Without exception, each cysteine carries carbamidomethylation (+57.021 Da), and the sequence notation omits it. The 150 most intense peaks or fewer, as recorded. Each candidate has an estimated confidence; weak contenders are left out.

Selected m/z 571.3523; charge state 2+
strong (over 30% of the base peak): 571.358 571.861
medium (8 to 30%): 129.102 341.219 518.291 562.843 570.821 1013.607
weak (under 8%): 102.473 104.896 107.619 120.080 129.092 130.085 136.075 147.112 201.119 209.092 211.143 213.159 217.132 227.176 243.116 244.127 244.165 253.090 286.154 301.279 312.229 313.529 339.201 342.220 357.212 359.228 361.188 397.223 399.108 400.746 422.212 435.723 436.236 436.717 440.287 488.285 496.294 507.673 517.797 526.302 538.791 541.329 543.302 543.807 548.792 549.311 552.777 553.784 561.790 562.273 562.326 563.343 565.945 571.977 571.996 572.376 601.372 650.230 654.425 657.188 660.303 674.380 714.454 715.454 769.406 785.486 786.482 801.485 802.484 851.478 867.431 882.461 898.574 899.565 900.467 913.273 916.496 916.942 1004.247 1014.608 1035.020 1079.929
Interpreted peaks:
y1 +K 147.112
y2 +P 244.165
y3 +P 341.219
y4 +F 488.285
y5 +L 601.372
y6 +L 714.454
y7 +A 785.486
y8 +L 898.574
y9 +D 1013.607
b2 +KD 244.127
b3 +L 357.212
b5 +AL 541.329
b6 +L 654.425
b7 +F 801.485
y1-H2O 129.102
y1-NH3 130.085
b3-H2O 339.201
p-NH3++ 562.843
int LL 227.176
imm F 120.080
y3 isotope 342.220
p-NH3++ isotope 563.343
y6 isotope 715.454
b7 isotope 802.484
y9 isotope 1014.608
Peptide candidates:
1. KDLALLFPPK [high, 99%]
PTMs: none
Formula: C56H92N12O13
Intensity explained: 28%
Bond coverage: 9 of 9
Stretches of unproven order: none

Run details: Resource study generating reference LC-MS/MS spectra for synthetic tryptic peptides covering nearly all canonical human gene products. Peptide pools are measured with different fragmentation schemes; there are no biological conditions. Conditions of this sample: run type: standard. Precursors were fragmented using HCD. No biological sample was used; the peptides were synthesised.